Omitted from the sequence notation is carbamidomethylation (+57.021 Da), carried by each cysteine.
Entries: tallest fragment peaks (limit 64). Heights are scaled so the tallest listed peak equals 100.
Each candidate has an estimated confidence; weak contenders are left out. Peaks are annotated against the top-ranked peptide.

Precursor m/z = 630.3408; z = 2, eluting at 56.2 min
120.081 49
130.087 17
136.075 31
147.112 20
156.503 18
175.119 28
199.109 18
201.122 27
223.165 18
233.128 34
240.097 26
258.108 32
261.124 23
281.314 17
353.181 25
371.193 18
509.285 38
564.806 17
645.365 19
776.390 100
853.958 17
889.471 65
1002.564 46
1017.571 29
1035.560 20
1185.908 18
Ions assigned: y1 175.12; y6 776.39; y8 1002.56; b2 258.11; b3 371.19; b2-18 240.10; b3-18 353.18
Peptide call: EQLIMELIDR
Confidence in the match: 90%
Next best: none
Molecular formula: C54H94N14O18S
Monoisotopic mass: 1258.6591 Da
Error: +6.3 ppm
Share of listed intensity explained: 36%
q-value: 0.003
Protein: Mediator of RNA polymerase II transcription subunit 23 (sur-2, Q10669)
Protein positions: 1101-1110
Order not fixed by the main ion series: E1-Q2, M5-D9

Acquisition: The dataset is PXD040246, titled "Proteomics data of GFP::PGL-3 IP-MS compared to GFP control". The sample comes from Caenorhabditis elegans. The sample: material: embryos; treatment: heat stress (26 °C); extract: GFP-Trap immunoprecipitation. Digestion was done with trypsin. Spectra from Orbitrap Exploris 480, fragmentation method HCD.